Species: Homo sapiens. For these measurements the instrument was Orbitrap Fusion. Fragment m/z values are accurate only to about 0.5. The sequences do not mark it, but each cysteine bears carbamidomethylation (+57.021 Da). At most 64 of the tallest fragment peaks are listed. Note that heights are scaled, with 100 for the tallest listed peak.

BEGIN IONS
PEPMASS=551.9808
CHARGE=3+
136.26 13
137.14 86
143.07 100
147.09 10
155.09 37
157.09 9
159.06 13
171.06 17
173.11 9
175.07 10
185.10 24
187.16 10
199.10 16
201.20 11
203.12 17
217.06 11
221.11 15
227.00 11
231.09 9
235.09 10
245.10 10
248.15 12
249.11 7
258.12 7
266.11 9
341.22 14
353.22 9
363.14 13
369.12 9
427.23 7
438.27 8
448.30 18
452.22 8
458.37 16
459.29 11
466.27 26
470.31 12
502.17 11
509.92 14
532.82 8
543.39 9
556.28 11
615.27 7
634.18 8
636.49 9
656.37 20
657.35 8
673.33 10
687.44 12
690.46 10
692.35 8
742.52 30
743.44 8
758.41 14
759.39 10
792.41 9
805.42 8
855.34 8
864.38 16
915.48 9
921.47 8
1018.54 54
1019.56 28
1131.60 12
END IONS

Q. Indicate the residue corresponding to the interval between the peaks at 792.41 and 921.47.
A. They sit 129.06 apart, and that matches glutamate (E) (residue mass 129.04).

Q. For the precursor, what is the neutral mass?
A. 1652.921 Da = 3 × (m/z − 1.00728).

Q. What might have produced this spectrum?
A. GLSEK[Label:13C(6)15N(2)]LPEK[Label:13C(6)15N(2)]WESVK[Label:13C(6)15N(2)] (secure, 99%)

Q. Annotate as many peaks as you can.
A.
- 143.07: a2
- 137.14: y1-H2O
- 1018.54: y8
- 155.09: y1
- 742.52: y12++
- 1019.56: y8 iso1
- 656.37: y5
- 171.06: b2
- 341.22: y3
- 509.92: y8++
- 159.06: immonium W
- 470.31: y4
- 1131.60: y9
- 369.12: b4-H2O
- 792.41: y6
- 636.49: b6
- 921.47: y7
- 258.12: b3

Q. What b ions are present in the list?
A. b2, b3 and b6.

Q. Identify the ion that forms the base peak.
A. The peak at m/z 143.07 is a2: the first 2 residues (GL), charge 1+, minus CO.